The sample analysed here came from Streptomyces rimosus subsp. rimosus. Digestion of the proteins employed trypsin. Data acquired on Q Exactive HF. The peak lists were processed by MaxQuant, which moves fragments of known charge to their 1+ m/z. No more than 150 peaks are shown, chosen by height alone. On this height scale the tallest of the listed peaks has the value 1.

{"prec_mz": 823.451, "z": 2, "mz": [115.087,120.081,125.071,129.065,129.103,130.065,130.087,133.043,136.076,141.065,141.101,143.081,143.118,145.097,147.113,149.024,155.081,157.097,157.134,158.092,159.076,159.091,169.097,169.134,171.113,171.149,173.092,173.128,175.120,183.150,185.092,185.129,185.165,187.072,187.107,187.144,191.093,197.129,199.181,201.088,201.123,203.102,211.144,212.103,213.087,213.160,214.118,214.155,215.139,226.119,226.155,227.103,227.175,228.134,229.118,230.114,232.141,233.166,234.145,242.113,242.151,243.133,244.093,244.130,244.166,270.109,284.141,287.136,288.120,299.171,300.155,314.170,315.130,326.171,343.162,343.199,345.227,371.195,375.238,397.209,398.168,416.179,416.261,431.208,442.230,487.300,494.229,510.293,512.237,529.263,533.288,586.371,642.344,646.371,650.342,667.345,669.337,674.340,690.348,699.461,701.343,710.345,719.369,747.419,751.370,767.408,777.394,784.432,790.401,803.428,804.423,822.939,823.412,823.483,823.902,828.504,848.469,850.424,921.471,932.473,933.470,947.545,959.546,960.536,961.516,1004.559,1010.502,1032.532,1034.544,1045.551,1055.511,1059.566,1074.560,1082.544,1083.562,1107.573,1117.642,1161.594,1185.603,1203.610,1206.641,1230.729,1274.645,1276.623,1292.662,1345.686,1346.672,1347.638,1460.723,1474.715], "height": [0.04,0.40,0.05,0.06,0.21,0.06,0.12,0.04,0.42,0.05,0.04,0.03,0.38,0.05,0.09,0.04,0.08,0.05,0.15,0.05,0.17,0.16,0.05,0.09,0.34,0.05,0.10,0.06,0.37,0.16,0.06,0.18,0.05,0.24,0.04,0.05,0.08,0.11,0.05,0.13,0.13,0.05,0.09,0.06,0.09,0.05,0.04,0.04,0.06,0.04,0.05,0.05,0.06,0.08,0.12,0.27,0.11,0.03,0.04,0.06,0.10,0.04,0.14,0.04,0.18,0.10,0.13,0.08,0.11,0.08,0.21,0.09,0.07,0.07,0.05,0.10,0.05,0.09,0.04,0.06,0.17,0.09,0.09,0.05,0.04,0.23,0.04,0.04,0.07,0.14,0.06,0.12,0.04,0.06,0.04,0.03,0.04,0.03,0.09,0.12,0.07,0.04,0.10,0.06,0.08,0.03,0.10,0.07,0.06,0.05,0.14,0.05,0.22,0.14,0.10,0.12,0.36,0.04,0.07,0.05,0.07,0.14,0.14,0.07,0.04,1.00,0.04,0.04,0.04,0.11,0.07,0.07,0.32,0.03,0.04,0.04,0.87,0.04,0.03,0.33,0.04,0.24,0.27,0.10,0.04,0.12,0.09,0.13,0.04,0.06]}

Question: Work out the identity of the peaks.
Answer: y1 (175.120); y4 (533.288); y5 (646.371); y6 (747.419); y7 (848.469); y8 (947.545); y9 (1004.559); y10 (1117.642); y11 (1230.729); b2 (187.072); b3 (288.120); b4 (416.179); b5 (529.263); b6 (642.344); y1-NH3 (158.092); b3-H2O (270.109); b4-H2O (398.168); b5-NH3 (512.237); a2 (159.076); int TQI (343.199)

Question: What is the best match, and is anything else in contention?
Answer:
- GETQILGVTTLNMLR	99%

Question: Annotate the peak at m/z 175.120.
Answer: The annotation at m/z 175.120 is y1, which stands for the last residue (R), charge 1+.